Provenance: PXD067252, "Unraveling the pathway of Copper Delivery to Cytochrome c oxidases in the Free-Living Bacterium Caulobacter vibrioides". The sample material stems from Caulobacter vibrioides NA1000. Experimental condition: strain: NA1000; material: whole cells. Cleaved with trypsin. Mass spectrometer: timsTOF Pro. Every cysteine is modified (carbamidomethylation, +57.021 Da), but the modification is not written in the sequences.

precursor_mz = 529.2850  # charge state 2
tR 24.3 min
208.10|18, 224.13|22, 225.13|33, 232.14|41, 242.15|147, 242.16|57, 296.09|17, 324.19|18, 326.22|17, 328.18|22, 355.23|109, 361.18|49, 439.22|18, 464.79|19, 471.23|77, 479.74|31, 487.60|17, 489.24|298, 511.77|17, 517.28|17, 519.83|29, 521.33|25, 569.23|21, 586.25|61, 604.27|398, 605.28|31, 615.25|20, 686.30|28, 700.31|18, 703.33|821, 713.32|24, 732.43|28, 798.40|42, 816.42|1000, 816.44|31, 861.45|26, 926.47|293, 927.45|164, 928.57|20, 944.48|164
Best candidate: IQLVDQEGR, 99%
Modified residues: none; Theoretical neutral mass: 1056.5564 Da; Share of listed intensity explained: 84%; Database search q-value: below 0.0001; Source protein: Chemotaxis motB protein (CCNA_01644, A0A0H3C8L1); Location: 175-183; Species: Caulobacter vibrioides; Precursor neutral mass: 1056.555 Da; Order taken from the database: G8-R9
Matched peaks: b2-NH3 225.13, y2 232.14, b2 242.15, b3 355.23, y3 361.18, y4-H2O 471.23, y4 489.24, y5 604.27, y6-NH3 686.30, y6 703.33, y7 816.42, y8-H2O 926.47, y8-NH3 927.45, y8 944.48